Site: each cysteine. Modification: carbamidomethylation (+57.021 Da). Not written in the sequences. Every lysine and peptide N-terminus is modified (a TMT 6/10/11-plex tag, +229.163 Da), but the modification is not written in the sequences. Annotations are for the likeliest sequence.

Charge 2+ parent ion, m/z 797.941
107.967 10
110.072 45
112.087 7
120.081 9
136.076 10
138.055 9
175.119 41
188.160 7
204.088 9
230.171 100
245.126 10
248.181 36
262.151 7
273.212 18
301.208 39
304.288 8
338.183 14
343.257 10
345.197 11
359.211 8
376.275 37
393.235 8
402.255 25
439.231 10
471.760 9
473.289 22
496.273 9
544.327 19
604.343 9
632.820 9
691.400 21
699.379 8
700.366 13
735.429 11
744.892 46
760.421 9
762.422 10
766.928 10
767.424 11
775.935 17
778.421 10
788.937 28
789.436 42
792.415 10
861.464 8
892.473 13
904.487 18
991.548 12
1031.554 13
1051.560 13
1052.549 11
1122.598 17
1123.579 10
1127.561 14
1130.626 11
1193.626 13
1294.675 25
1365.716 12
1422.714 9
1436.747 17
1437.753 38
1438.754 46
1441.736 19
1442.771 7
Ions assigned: y1 (175.119) | y2 (262.151) | y6 (604.343) | y9 (904.487) | y10 (1051.560) | y11 (1122.598) | y12 (1193.626) | y13 (1294.675) | b1 (301.208) | b2 (402.255) | b3 (473.289) | b4 (544.327) | b5 (691.400) | b6 (778.421) | b7 (892.473) | b8 (991.548) | y2-NH3 (245.126) | b6-H2O (760.421) | a1 (273.212) | precursor-H2O++ (788.937) | precursor-NH3++ (789.436) | Imm-R-NH3 (112.087) | Imm-F (120.081) | tag ion (230.171)
Ranking: {"ATAAFSNVGTAISR": "99%"}
Modified residues: only the fixed ones | Formula: C66[13C]4H116N19[15N]O22 | Calculated mass: 1593.8678 Da | Matched intensity: 46% | From protein: TPD52 like 1 (Tpd52l1, A0A8I6G8U7) | Residues: 110-123 | Taxon: Rattus norvegicus | Precursor neutral mass: 1593.867 Da | Order taken from the database: G9-I12

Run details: The sample was prepared from Rattus norvegicus. Conditions of this sample: material: adenohypophysis; multiplexed conditions: negative control and GnRH (gonadorelin) treated. Enzyme used for proteolysis: trypsin. Instrument: Q Exactive HF (fragmentation by HCD).